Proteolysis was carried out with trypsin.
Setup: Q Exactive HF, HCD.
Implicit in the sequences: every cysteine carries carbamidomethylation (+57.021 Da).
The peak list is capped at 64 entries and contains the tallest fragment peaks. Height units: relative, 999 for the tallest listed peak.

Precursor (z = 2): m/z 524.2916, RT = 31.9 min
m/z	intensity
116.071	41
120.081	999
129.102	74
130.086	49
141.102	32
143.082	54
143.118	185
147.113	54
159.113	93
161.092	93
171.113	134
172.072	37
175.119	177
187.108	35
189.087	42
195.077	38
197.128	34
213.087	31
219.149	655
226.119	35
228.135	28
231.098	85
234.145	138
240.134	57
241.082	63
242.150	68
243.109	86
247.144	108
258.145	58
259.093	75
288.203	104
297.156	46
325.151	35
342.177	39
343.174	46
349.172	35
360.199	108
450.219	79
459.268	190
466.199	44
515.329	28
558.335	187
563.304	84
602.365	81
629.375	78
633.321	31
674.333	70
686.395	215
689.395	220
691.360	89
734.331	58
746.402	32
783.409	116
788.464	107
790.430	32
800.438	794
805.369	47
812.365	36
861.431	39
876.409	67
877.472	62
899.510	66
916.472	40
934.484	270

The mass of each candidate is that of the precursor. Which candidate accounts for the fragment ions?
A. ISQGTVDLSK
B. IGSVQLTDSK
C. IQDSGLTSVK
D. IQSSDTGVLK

(B)
Tally of matched b and y ions: 4 for A, 10 for B, 3 for C and 4 for D.

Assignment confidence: 90%
Assignments: {"147.11": "y1", "234.15": "y2", "349.17": "y3", "450.22": "y4", "563.30": "y5", "691.36": "y6", "790.43": "y7", "934.48": "y9", "171.11": "b2", "258.15": "b3", "129.10": "y1-H2O", "130.09": "y1-NH3", "674.33": "y6-NH3", "916.47": "y9-H2O", "240.13": "b3-H2O", "143.12": "a2"}